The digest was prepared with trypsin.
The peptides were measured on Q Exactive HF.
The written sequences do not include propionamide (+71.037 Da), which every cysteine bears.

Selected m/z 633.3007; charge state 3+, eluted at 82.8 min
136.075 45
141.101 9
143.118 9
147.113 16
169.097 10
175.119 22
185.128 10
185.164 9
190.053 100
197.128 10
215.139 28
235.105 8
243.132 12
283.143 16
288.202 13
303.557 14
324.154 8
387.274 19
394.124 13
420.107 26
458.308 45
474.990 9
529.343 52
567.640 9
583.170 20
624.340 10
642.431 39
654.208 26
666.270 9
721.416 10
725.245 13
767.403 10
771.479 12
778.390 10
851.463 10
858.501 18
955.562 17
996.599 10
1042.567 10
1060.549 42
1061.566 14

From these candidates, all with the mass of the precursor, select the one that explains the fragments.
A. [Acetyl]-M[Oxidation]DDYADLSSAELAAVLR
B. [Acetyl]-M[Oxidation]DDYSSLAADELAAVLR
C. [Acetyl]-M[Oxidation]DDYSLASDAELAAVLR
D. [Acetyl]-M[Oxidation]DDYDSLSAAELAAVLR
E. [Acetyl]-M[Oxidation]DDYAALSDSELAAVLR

The answer is E, [Acetyl]-M[Oxidation]DDYAALSDSELAAVLR.

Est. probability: 99%
Interpreted peaks: 136.075 immonium Y, 175.119 y1, 185.128 internal AL, 190.053 b1, 215.139 internal EL-CO, 235.105 internal YA, 243.132 internal EL, 288.202 y2, 387.274 y3, 394.124 internal DDY, 420.107 b3, 458.308 y4, 529.343 y5, 583.170 b4, 642.431 y6, 654.208 b5, 725.245 b6, 771.479 y7, 858.501 y8, 1042.567 y10-H2O, 1060.549 y10